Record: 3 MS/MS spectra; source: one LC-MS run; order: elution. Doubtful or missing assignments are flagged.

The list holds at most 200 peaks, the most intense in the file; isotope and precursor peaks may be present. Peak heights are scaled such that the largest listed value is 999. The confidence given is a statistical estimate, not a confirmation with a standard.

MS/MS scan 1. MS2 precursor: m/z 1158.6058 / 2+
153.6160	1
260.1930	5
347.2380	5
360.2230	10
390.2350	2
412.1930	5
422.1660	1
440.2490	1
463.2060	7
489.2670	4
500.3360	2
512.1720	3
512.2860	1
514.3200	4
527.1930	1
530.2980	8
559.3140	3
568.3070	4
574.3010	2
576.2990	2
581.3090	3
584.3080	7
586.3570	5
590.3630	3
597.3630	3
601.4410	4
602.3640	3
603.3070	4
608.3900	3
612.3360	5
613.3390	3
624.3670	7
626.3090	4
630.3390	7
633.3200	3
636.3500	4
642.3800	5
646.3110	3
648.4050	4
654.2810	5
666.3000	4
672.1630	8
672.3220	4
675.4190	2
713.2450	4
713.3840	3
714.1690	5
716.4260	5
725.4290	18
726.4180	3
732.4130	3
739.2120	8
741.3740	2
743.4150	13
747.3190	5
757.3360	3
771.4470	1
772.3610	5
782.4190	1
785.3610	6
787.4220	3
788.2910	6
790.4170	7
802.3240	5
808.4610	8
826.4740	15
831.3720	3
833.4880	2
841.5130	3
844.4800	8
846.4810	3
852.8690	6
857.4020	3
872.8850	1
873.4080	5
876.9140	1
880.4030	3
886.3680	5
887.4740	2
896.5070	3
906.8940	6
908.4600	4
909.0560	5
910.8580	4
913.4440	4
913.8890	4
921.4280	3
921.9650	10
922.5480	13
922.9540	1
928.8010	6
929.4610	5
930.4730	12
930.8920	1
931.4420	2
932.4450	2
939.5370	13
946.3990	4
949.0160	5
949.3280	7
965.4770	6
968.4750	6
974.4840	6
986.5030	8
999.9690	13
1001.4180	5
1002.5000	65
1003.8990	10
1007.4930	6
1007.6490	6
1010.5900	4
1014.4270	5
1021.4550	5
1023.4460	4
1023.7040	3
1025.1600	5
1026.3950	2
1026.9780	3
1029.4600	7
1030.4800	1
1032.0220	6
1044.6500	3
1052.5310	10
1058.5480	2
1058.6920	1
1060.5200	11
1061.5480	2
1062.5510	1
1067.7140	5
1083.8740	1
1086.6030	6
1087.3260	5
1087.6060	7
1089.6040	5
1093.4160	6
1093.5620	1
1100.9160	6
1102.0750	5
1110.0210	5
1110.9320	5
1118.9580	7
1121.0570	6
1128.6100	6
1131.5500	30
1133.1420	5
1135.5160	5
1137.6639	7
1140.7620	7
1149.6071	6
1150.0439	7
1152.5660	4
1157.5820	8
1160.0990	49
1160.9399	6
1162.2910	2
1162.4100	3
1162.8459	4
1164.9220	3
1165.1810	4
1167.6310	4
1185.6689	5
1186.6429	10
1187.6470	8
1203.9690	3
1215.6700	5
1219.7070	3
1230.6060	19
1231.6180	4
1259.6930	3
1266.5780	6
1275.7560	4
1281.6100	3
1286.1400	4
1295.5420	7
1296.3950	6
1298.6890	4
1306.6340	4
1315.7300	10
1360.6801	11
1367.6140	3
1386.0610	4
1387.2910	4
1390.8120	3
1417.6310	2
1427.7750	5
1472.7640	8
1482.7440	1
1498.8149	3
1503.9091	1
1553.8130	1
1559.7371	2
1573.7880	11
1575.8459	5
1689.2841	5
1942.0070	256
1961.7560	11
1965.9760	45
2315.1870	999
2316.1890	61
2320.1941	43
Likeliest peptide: TLTGK(+27.99)TITLEVEPSDTIENVK (speculative); or (+27.99)-TLTGKTITLEVEPSDTIENVK (speculative)
Explained peaks, assuming the first: 360.2230 is y3, 489.2670 is y4, 612.3360 is b6-H2O, 613.3390 is b6-H2O isotope, 630.3390 is b6, 725.4290 is b7-H2O, 741.3740 is b14-NH3++, 743.4150 is b7, 826.4740 is b8-H2O, 844.4800 is b8, 939.5370 is b9-H2O, 1002.5000 is y9, 1086.6030 is b10, 1087.6060 is b10 isotope, 1131.5500 is y10, 1149.6071 is precursor-H2O++, 1167.6310 is b11-H2O, 1185.6689 is b11, 1230.6060 is y11, 1231.6180 is y11 isotope, 1573.7880 is y14, 2316.1890 is precursor

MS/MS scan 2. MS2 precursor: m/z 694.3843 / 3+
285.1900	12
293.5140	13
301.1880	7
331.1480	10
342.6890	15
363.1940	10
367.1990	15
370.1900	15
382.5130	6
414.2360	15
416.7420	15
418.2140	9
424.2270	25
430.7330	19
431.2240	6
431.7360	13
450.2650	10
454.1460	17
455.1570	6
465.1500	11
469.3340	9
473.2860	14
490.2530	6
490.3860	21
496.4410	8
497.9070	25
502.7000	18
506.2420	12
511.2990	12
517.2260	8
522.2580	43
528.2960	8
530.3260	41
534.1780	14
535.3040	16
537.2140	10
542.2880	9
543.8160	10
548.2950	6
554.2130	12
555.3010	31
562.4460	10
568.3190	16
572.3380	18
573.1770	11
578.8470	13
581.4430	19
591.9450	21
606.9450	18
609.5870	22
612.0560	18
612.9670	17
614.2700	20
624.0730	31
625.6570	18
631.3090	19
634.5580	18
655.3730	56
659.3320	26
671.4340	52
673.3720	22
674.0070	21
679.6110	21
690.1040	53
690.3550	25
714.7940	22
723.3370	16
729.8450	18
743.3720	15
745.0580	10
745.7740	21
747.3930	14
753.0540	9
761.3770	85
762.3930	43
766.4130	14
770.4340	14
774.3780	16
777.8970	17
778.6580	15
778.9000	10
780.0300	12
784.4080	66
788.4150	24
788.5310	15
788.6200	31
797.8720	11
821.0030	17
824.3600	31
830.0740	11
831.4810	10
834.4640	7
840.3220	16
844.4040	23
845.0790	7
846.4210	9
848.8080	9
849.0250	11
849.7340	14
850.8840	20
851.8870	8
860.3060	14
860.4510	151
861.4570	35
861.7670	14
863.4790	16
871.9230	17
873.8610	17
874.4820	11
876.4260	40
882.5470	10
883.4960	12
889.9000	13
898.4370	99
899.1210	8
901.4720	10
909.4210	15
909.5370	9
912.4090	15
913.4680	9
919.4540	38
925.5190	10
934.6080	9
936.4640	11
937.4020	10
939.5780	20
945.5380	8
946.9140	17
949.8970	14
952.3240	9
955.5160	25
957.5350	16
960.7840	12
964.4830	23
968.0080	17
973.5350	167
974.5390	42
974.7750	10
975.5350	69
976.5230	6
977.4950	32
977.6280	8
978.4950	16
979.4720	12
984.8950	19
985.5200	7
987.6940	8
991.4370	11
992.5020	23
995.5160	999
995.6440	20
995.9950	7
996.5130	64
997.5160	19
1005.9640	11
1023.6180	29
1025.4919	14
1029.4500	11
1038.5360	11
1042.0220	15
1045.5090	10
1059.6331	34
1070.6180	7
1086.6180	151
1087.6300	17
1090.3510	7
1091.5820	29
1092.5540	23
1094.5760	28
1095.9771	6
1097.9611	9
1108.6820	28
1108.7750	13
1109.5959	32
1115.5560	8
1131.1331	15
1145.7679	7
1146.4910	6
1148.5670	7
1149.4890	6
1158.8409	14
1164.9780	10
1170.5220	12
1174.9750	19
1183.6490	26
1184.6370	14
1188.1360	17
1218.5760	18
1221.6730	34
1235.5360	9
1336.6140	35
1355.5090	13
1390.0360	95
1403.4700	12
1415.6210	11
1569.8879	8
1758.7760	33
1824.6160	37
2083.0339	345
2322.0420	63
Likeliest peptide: GKDLSM(+15.99)IVLLPNEID(-18.01)GLQK (speculative)
Explained peaks: 414.2360 is b4, 430.7330 is b8++, 535.3040 is b10-NH3++, 542.2880 is y5, 543.8160 is b10++, 655.3730 is y6, 743.3720 is b7-H2O, 761.3770 is b7, 766.4130 is y7-H2O, 770.4340 is b14++, 784.4080 is y7, 834.4640 is y15++, 860.4510 is b8, 861.4570 is b8 isotope, 909.5370 is b9-CH4SO, 945.5380 is a9, 955.5160 is b9-H2O, 968.0080 is b18++, 973.5350 is b9, 974.5390 is b9 isotope, 977.4950 is y9-H2O, 978.4950 is y9-H2O isotope, 995.5160 is y9, 996.5130 is y9 isotope, 997.5160 is y9 2nd isotope, 1086.6180 is b10, 1087.6300 is b10 isotope, 1091.5820 is y10-NH3, 1183.6490 is b11, 1221.6730 is y11

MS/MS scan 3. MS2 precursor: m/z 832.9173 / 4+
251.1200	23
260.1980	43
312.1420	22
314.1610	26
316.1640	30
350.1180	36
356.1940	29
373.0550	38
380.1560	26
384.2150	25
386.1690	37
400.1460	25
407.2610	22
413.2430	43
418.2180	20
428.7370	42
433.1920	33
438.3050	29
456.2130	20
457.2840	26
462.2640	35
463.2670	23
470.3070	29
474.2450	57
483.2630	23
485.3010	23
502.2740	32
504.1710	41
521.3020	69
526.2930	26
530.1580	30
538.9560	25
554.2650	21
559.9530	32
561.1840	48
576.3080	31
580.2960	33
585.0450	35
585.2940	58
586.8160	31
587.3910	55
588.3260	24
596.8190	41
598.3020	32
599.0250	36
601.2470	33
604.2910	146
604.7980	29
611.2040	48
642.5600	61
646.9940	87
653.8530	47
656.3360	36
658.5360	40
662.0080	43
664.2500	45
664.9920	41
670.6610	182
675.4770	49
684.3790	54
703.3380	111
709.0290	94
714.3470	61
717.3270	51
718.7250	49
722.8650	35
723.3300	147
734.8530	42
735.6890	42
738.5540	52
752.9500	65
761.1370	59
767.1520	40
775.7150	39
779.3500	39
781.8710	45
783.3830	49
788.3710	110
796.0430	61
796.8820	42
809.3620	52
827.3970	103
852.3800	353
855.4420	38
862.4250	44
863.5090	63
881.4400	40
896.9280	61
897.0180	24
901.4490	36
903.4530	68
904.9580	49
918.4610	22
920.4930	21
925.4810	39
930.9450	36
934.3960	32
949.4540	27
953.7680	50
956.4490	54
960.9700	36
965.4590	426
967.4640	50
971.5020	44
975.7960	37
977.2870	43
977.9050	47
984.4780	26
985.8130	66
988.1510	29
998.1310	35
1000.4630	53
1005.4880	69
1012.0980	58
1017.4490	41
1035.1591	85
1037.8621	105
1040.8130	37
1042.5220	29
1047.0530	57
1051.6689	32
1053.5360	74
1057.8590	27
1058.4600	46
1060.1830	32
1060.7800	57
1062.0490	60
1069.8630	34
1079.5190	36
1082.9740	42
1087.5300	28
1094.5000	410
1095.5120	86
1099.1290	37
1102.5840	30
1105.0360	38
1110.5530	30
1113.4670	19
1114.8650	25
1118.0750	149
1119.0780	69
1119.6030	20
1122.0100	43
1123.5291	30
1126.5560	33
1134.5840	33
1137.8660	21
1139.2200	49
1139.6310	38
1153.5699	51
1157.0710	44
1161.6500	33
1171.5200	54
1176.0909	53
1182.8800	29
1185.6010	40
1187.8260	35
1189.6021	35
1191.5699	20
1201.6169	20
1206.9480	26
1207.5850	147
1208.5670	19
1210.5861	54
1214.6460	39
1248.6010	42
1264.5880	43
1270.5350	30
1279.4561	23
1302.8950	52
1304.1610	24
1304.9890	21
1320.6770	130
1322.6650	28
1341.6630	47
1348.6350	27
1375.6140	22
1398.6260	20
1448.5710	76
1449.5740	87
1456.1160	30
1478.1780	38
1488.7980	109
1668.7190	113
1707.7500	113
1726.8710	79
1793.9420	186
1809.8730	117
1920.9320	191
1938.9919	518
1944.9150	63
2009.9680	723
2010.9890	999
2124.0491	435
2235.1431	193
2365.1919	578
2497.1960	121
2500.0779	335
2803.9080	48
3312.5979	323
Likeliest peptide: IVKPNGEKPD(-18.01)EFESGISQALLELEM(+15.99)NSDLK (speculative); or IVKPNGEKPDEFES(-18.01)GISQALLELEM(+15.99)NSDLK (speculative); or IVKPNGEKPDEFESGIS(-18.01)QALLELEM(+15.99)NSDLK (speculative); or IVKPNGEKPDE(-18.01)FESGISQALLELEM(+15.99)NSDLK (speculative)
Explained peaks, assuming the first: 260.1980 is y2, 438.3050 is b4, 576.3080 is y5, 604.2910 is y10++, 604.7980 is y10++ isotope, 723.3300 is y6, 788.3710 is y7-CH4SO, 796.8820 is b15-NH3++, 852.3800 is y7, 896.9280 is b17-NH3++, 918.4610 is b25+++, 960.9700 is b18-NH3++, 965.4590 is y8, 1094.5000 is y9, 1095.5120 is y9 isotope, 1118.0750 is b21++, 1189.6021 is b11, 1207.5850 is y10, 1320.6770 is y11, 1809.8730 is b17, 1920.9320 is b18-NH3, 2235.1431 is b21

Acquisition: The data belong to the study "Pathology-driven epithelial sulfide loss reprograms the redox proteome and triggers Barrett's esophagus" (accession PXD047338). Sample source (organism): Homo sapiens. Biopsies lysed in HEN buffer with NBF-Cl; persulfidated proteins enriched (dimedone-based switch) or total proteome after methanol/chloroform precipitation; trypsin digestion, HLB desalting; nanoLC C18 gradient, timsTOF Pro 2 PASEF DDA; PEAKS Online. Experimental condition: material: esophageal biopsy. Protein cleavage by trypsin. Instrument used: timsTOF Pro 2.